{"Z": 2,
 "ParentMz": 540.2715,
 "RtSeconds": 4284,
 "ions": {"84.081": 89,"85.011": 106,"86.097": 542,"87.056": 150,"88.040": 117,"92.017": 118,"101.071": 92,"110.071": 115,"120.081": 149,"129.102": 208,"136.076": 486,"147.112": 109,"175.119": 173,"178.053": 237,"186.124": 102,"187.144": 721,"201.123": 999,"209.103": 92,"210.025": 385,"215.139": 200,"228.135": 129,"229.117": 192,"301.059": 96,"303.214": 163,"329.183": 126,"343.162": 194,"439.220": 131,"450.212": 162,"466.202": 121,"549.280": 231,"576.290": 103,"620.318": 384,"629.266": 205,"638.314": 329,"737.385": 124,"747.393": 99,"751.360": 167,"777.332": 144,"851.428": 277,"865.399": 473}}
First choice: TLNMAVSGMR (0.99)
Calculated mass: 1078.5263 Da
Mass error: +2.0 ppm
Explained intensity: 37%
From protein: Transcription-repair-coupling factor (mfd, Q9HZK3)
Species: Pseudomonas aeruginosa
Neutral mass: 1078.528 Da
Stretches of unproven order: T1-L2, S7-M9
Peak assignments: immonium L/I = 86.097, immonium N = 87.056, y1 = 175.119, a2 = 187.144, b2 = 215.139, b3 = 329.183, y4 = 450.212, y5 = 549.280, y6 = 620.318, y7 = 751.360, y8 = 865.399

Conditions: Sampled organism(s): Pseudomonas aeruginosa PAO1. Sample details: strain: PAO1; material: cell lysate; medium: iron-starvation medium. The proteins were cleaved with trypsin. Mass spectrometer: Q Exactive.